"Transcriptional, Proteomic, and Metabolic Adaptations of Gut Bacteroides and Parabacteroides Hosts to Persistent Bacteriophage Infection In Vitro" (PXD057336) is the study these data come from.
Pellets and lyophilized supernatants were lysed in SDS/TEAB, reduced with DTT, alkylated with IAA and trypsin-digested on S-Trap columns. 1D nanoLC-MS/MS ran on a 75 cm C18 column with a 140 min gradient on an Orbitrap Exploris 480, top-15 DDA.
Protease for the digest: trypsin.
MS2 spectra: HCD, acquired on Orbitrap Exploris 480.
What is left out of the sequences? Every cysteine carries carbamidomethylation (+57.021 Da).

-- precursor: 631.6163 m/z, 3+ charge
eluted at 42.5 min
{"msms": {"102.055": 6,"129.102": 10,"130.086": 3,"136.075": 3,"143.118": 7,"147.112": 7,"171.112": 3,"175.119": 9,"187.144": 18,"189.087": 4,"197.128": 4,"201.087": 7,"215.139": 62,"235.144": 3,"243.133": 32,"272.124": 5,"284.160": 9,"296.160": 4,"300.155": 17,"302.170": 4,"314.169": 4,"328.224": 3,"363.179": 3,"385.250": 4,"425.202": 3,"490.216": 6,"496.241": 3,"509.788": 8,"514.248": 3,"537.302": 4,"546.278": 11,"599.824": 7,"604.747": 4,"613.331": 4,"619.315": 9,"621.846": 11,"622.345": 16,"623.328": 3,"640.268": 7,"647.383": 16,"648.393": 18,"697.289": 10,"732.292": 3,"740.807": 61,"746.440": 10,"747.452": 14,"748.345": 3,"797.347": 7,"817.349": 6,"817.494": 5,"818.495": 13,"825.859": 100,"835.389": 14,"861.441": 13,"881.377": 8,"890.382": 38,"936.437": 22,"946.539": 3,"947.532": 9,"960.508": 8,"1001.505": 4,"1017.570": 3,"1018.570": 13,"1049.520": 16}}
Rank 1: IEGISNANDESDREGMR (confident, 99%)
Modifications: none | Molecular formula: C73H121N25O32S | Theoretical neutral mass: 1891.8330 Da | Bond coverage: 10 of 16 | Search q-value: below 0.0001 | Neutral mass: 1891.827 Da | Residues the ladder does not order: N8-D9, E10-E14, G15-M16
Identified fragments: 102.055 immonium E, 143.118 GI-CO internal, 171.112 GI internal, 175.119 y1, 215.139 a2, 243.133 b2, 300.155 b3, 363.179 y3, 490.216 y8++, 604.747 y10++, 640.268 y11++, 697.289 y12++, 732.292 y13-NH3++, 740.807 y13++, 797.347 y14++, 817.349 y15-NH3++, 825.859 y15++, 881.377 y16-H2O++, 890.382 y16++
Probably co-isolated: ELAEAVGSTVKR (2+, m/z 630.35): 314.169 b3, 514.248 b5, 647.383 y6, 1017.570 y10